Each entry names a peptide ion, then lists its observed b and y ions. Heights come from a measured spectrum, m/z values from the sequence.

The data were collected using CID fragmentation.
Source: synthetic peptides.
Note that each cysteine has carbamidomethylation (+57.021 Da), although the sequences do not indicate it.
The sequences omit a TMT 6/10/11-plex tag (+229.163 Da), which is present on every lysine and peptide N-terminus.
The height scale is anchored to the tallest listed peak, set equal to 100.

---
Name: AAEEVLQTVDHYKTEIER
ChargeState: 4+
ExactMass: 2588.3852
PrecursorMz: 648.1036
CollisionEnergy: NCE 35
mz_array: [810.43, 729.40, 710.38, 630.33, 874.46, 759.91, 621.01, 805.77, 842.48, 931.00, 435.58, 652.86, 584.33, 540.62, 502.80, 711.87, 725.06, 501.29, 473.92, 417.25, 506.94, 583.31, 970.54, 372.24, 546.29, 762.75, 793.41, 1285.68, 654.03, 682.04, 301.21, 763.74, 980.54, 1071.59, 304.16]
intensity_array: [100, 82, 74, 63, 56, 51, 47, 27, 25, 25, 21, 20, 18, 16, 14, 13, 13, 12, 11, 8, 7, 7, 6, 5, 4, 4, 4, 4, 3, 3, 2, 2, 2, 2, 1]
label: ["y11^2", "b5", "y9^2", "b4", "y12^2", "y10^2", "y13^3", "b17^3", "b6", "y13^2", "y8^3", "y8^2", "y7^2", "y11^3", "y6^2", "b11^2", "b15^3", "b3", "y9^3", "y3", "y10^3", "y12^3", "b7", "b2", "y4", "b16^3", "b12^2", "b10", "y14^3", "b14^3", "b1", "y17^3", "y14^2", "b8", "y2"]

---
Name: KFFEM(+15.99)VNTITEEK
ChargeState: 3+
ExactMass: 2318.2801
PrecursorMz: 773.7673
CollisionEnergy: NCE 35
mz_array: [735.41, 736.40, 505.32, 685.88, 848.49, 793.40, 634.36, 376.28, 579.33, 843.47, 949.54, 1063.58, 628.86, 907.99, 972.51, 734.50, 866.94, 441.29, 587.43, 1010.61, 1162.65]
intensity_array: [100, 57, 43, 40, 30, 27, 23, 17, 17, 17, 17, 17, 13, 13, 13, 10, 7, 3, 3, 3, 3]
label: ["y4", "b8^2", "y2", "b7^2", "y5", "y11^2", "y3", "y1", "b5^2", "b10^2", "y6", "y7", "b6^2", "b11^2", "b12^2", "b2", "y12^2", "b3^2", "b1", "b4", "y8"]

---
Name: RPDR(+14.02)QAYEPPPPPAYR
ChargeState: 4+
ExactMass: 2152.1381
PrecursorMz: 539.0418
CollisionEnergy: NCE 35
mz_array: [452.91, 485.26, 420.56, 517.61, 603.32, 447.75, 700.38, 506.27, 630.34, 678.86, 512.27, 350.69, 377.55, 399.22, 797.43, 894.48, 549.97, 302.17, 448.77, 565.82, 727.39, 299.68, 484.29, 598.35, 775.92]
intensity_array: [100, 86, 30, 30, 24, 17, 17, 14, 14, 11, 9, 4, 4, 4, 4, 4, 3, 2, 2, 2, 2, 1, 1, 1, 1]
label: ["b9^3", "b10^3", "b8^3", "b11^3", "y5", "y8^2", "y6", "y4", "b8^2", "b9^2", "y9^2", "y6^2", "b7^3", "y7^2", "y7", "y8", "b12^3", "y5^2", "b5^2", "b7^2", "b10^2", "b3^2", "b6^2", "b3", "b11^2"]

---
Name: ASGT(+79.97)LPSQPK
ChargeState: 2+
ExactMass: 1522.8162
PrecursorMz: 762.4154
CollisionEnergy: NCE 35
mz_array: [785.47, 898.56, 473.33, 1051.50, 739.36, 376.28, 626.27, 301.21, 601.39, 688.42, 445.26, 388.24, 1148.56, 1223.62, 540.29, 923.44, 1136.59, 836.41]
intensity_array: [100, 94, 68, 19, 14, 12, 11, 9, 8, 7, 6, 4, 3, 3, 2, 2, 2, 1]
label: ["y5", "y6", "y2", "b8", "b5", "y1", "b4", "b1", "y3", "y4", "b3", "b2", "b9", "y9", "y7^2", "b7", "y8", "b6"]